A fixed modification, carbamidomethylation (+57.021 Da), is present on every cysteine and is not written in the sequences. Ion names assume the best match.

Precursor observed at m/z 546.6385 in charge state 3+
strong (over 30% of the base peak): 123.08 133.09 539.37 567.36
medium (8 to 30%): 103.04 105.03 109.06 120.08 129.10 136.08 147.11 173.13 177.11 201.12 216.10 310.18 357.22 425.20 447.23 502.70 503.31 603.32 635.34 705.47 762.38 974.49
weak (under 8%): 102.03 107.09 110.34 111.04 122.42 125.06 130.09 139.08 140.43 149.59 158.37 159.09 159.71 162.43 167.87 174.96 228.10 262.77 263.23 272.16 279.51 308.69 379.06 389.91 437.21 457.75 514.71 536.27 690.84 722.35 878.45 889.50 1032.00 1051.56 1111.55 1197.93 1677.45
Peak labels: 129.10 -> y1-H2O | 130.09 -> y1-NH3 | 136.08 -> imm. Y | 147.11 -> y1 | 310.18 -> y2 | 357.22 -> b3 | 425.20 -> y3 | 437.21 -> int(PPNQ) | 536.27 -> y9++ | 539.37 -> a5 | 567.36 -> b5 | 635.34 -> y5 | 974.49 -> y8
Candidate: RLSPLPPNQPIDYK (confident)
Chemical formula: C75H120N20O21
Calculated mass: 1636.8937 Da
Matched intensity: 40%
Bond coverage: 7 of 13
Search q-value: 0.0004
Observed mass: 1636.894 Da

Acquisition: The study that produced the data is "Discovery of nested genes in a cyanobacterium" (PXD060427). Taxon: Synechocystis sp. PCC 6803. The study combined ribosome profiling and deep proteomics to identify nested genes in the cyanobacterium Synechocystis sp. PCC 6803. FLAG-tagged proteins, including nested-gene products and their host-gene products, with sfGFP-FLAG as control, were expressed from a rhamnose-inducible plasmid and subjected to anti-FLAG co-immunoprecipitation in triplicate. Sample details: strain: PCC 6803; material: cells; genotype: wild type with plasmid pVZ322S expressing Chr1_116115-3xFLAG; treatment: bait: Chr1_116115-3xFLAG; time: 24 h after rhamnose induction; medium: CD medium (high-density cultivation); extract: anti-FLAG co-immunoprecipitation eluate. The peptides come from proteins digested with trypsin. The instrument used was Q Exactive HF. Where isotope peaks gave a fragment's charge, it was converted to its singly charged m/z.